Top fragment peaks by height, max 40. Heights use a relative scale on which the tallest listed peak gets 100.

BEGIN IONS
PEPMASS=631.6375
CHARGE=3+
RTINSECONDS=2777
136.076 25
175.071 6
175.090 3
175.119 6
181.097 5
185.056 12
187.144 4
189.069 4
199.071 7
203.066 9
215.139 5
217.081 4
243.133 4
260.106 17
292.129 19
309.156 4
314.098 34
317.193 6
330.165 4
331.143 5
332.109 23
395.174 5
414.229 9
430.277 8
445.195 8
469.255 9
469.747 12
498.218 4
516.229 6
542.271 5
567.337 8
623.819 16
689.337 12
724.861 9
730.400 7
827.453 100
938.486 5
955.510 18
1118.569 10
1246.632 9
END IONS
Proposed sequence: DSEIAMGAYQPFH[+15.9949]LAAR
Match probability: 0.55
Next best: DSEIAMGAYQP[+15.9949]FHLAAR (0.40)
Annotated peaks under the best match: {"827.453": "y7", "314.098": "b3-H2O", "136.076": "Imm-Y", "332.109": "b3", "292.129": "YQ internal", "955.510": "y8", "260.106": "AMG internal", "623.819": "y11²⁺", "185.056": "b2-H2O", "689.337": "y12²⁺", "469.747": "y8-NH3²⁺", "1118.569": "y9", "203.066": "b2", "724.861": "y13²⁺", "414.229": "y7²⁺", "1246.632": "y11", "445.195": "b4", "430.277": "y4", "199.071": "SE-H2O internal", "730.400": "y6", "175.071": "a2", "317.193": "y3", "516.229": "b5", "175.119": "y1", "938.486": "y8-NH3", "215.139": "EI-CO internal", "331.143": "AMGA internal", "243.133": "EI internal", "498.218": "b5-H2O", "330.165": "SEI internal", "189.069": "MG internal", "217.081": "SE internal"}

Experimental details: Protease: trypsin. Spectra were acquired on Q Exactive HF.